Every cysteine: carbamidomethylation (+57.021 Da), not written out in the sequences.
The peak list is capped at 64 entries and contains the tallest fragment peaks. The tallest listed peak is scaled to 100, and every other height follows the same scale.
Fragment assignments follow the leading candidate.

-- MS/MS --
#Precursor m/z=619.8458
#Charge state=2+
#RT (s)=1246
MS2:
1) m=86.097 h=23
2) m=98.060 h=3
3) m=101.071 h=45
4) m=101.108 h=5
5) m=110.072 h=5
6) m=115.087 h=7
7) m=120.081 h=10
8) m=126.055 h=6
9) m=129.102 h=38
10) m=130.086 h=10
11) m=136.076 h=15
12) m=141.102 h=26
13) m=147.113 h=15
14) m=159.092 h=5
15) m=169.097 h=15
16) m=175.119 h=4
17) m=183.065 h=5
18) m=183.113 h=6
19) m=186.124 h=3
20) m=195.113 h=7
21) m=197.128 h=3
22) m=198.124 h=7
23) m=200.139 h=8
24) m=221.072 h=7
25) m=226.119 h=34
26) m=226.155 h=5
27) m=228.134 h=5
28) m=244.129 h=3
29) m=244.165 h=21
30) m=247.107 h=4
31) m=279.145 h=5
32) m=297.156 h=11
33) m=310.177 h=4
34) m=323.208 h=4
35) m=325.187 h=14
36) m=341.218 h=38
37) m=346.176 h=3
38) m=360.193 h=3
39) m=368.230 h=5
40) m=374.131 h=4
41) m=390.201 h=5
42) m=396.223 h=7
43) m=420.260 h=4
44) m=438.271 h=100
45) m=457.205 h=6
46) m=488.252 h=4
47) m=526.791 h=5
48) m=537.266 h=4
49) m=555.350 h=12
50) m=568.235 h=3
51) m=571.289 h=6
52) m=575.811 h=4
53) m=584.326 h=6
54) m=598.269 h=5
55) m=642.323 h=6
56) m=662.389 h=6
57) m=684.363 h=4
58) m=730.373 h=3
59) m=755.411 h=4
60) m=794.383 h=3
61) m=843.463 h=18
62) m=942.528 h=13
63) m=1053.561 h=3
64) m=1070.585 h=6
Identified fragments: [(147.113, "y_1 +K"), (244.165, "y_2 +P"), (341.218, "y_3 +P"), (438.271, "y_4 +P"), (843.463, "y_7 +YT[Formyl]I"), (942.528, "y_8 +V"), (1070.585, "y_9 +Q"), (584.326, "y_10^2+ +P"), (169.097, "b_2 +AP"), (297.156, "b_3 +Q"), (396.223, "b_4 +V"), (129.102, "y_1-18"), (130.086, "y_1-17"), (226.155, "y_2-18"), (323.208, "y_3-18"), (420.260, "y_4-18"), (662.389, "y_6-18"), (1053.561, "y_9-17"), (526.791, "y_9-18^2+"), (575.811, "y_10-17^2+"), (279.145, "b_3-18"), (141.102, "a_2"), (368.230, "a_4"), (195.113, "int. PP"), (198.124, "int. PQ-28"), (200.139, "int. QV-28"), (226.119, "int. PQ"), (228.134, "int. QV"), (325.187, "int. PQV"), (488.252, "int. PQVY"), (730.373, "int. PQVYT[Formyl]I"), (86.097, "Imm-L/I"), (101.071, "Imm-Q"), (101.108, "Imm-K"), (136.076, "Imm-Y")]
Rank 1: APQVYT[Formyl]IPPPK
Estimated probability: 0.75
Other possibilities: something else (0.25)
Measured neutral mass: 1237.677 Da

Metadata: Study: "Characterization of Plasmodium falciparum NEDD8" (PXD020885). Species: Saccharomyces cerevisiae. Conditions of this sample: strain: BY4741; material: anti-HA immunoprecipitate of cell lysate; genotype: rub1 deletion expressing HA-tagged yeast Rub1; treatment: anti-HA immunoprecipitation; medium: YPD; extract: in-gel tryptic digest. Protease: trypsin. Spectra were recorded on Q Exactive HF using HCD fragmentation.